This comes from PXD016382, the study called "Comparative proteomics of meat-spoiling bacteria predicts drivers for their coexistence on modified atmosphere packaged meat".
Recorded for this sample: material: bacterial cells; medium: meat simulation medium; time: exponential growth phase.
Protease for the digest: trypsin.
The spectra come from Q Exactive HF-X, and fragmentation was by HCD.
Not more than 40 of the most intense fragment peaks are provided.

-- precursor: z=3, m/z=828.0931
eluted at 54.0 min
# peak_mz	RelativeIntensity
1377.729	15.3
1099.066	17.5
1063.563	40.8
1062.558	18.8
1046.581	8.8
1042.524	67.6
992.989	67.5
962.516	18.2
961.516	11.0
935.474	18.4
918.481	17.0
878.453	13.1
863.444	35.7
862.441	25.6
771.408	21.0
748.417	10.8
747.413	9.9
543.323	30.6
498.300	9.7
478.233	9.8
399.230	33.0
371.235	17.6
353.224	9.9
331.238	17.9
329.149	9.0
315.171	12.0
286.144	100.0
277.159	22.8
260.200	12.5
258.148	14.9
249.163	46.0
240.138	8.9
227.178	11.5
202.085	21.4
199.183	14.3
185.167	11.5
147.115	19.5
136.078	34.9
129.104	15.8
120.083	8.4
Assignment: GDLLVDNVDFGQYKGEC(+57.02)QIALK
P(correct): 99%
Other contenders: none found
Chemical formula: C109H172N28O36S; Calculated mass: 2481.2210 Da; Intensity explained: 63%; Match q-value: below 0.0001
Labelled peaks: b3 at 286.144, y18²⁺ at 1042.524, y17²⁺ at 992.989, Imm-Y at 136.078, b4 at 399.230, y13²⁺ at 771.408, y1 at 147.115, y16²⁺ at 935.474, y3 at 331.238, a4 at 371.235, y19²⁺ at 1099.066, y8 at 918.481, y1-H2O at 129.104, a3 at 258.148, internal LL-CO at 199.183, y15²⁺ at 878.453, y2 at 260.200, internal KGE at 315.171, internal LL at 227.178, internal YKGE at 478.233, b5 at 498.300, internal VDN at 329.149, y9 at 1046.581, Imm-F at 120.083